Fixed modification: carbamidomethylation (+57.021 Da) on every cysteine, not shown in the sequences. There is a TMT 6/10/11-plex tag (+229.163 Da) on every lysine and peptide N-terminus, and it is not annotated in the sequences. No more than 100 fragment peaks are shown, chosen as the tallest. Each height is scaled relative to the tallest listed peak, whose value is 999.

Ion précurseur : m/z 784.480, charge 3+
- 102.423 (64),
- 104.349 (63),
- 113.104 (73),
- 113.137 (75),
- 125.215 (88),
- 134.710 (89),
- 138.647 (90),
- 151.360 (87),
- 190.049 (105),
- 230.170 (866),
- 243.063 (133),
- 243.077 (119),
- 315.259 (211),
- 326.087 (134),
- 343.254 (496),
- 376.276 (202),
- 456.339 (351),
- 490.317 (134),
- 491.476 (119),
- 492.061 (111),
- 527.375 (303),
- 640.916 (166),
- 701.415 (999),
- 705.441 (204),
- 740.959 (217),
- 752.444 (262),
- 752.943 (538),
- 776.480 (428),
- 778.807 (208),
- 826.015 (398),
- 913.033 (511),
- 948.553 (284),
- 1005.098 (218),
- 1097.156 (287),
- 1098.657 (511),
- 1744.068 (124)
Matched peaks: {"376.276": "y1 +K", "490.317": "y2 +N", "701.415": "y4 +PN", "913.033": "y13²⁺", "948.553": "y14²⁺ +A", "1005.098": "y15²⁺ +I", "343.254": "b1 +L", "456.339": "b2 +I", "527.375": "b3 +A", "640.916": "b8²⁺", "705.441": "b9²⁺ +E", "740.959": "b10²⁺ +A", "776.480": "b11²⁺ +A", "826.015": "b12²⁺ +V", "315.259": "a1", "778.807": "precursor-NH3³⁺", "230.170": "intact tag"}
Likeliest peptide: LIAPVAKEEAAVPNNK (near certain)
Elemental formula: C98[13C]12H186N23[15N]3O29 | Monoisotopic mass: 2350.4193 Da | Bonds covered: 10 of 15 | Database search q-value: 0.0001 | Taxon: Felis catus | Observed mass: 2350.418 Da | Order taken from the database: P4-E8, P13-N14

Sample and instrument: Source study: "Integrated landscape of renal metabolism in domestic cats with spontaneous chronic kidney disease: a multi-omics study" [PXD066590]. Sample species: Felis catus. Recorded for this sample: material: kidney medulla. Peptides were generated by digestion with trypsin. Data acquired on Orbitrap Fusion Lumos.